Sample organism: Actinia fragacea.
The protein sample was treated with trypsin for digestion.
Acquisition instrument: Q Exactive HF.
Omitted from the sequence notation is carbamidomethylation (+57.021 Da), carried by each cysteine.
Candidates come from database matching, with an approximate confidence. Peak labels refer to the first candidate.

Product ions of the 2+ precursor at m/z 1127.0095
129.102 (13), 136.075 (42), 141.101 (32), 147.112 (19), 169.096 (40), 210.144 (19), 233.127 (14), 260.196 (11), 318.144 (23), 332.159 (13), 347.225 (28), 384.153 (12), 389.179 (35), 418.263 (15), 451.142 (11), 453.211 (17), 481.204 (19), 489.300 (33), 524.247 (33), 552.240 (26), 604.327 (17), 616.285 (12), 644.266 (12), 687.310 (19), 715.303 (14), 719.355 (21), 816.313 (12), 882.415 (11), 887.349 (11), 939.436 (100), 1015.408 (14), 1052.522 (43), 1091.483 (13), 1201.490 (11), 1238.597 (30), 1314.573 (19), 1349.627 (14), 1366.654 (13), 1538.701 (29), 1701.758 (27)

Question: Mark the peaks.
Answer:
147.11	y1+ +K
260.20	y2+ +L
347.23	y3+ +S
418.26	y4+ +A
489.30	y5+ +A
604.33	y6+ +D
719.36	y7+ +D
882.42	y8+ +Y
939.44	y9+ +G
1052.52	y10+ +I
1238.60	y11+ +W
1366.65	y12+ +Q
1538.70	y14+ +GD
1701.76	y15+ +Y
1091.48	y19++
169.10	b2+ +AP
332.16	b3+ +Y
389.18	b4+ +G
552.24	b5+ +Y
715.30	b6+ +Y
887.35	b8+ +GD
1015.41	b9+ +Q
1201.49	b10+ +W
1314.57	b11+ +I
129.10	y1-H2O+
1349.63	y12-NH3+
141.10	a2+
524.25	a5+
687.31	a6+
318.14	PYG internal
384.15	YGY internal
451.14	GYDD internal
481.20	PYGY internal
644.27	PYGYY internal
136.08	Y immonium

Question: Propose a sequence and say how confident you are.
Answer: APYGYYGDQWIGYDDAASLK (prob. 0.99)

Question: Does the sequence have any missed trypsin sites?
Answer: Missed cleavages: none.